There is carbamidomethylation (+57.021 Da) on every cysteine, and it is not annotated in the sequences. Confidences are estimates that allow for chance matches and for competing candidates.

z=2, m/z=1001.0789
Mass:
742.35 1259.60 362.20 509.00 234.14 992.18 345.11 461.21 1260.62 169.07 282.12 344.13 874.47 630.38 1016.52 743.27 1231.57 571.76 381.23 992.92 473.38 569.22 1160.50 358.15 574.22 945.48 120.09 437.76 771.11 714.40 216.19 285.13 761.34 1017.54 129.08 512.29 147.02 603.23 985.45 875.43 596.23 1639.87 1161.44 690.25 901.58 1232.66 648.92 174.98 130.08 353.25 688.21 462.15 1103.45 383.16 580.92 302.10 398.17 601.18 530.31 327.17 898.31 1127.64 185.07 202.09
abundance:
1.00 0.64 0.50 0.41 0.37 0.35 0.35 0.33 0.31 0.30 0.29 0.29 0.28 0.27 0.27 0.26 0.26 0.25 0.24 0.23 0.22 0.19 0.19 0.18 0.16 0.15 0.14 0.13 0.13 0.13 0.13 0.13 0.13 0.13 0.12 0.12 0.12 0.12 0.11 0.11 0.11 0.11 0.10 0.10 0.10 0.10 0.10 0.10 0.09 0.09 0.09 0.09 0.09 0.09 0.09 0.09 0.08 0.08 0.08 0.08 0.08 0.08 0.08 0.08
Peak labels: 147.02: y1, 234.14: y2, 362.20: y3, 461.21: y4, 574.22: y5, 742.35: y7, 985.45: y10, 1127.64: y12, 603.23: b5, 690.25: b6, 761.34: b7, 874.47: b8, 945.48: b9, 1016.52: b10, 509.00: b10 2+, 1103.45: b11, 1160.50: b12, 580.92: b12 2+, 1259.60: b13, 630.38: b13 2+, 714.40: b15 2+, 771.11: b16 2+, 1639.87: b17, 344.13: y3-H2O, 345.11: y3-NH3, 302.10: b2-H2O, 129.08: a1 or y1-H2O, 992.18: prec-H2O 2+, 462.15: y4 13C, 875.43: b8 13C, 1017.54: b10 13C, 1161.44: b12 13C, 1260.62: b13 13C
Call: RYALVSAIAASGVPALVQSK (confident, 99%)
Molecular formula: C90H153N25O26
Calculated mass: 2000.1419 Da
Error: +0.7 ppm
Explained intensity: 63%
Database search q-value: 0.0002
Measured neutral mass: 2000.143 Da
Order taken from the database: R1-V5, P14-A15

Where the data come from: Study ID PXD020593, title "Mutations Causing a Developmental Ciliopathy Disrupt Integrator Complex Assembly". Organisms in this study: Drosophila melanogaster and Homo sapiens. enzyme=trypsin. MS/MS acquired on Orbitrap Fusion. Fragment tolerance: 0.5 m/z.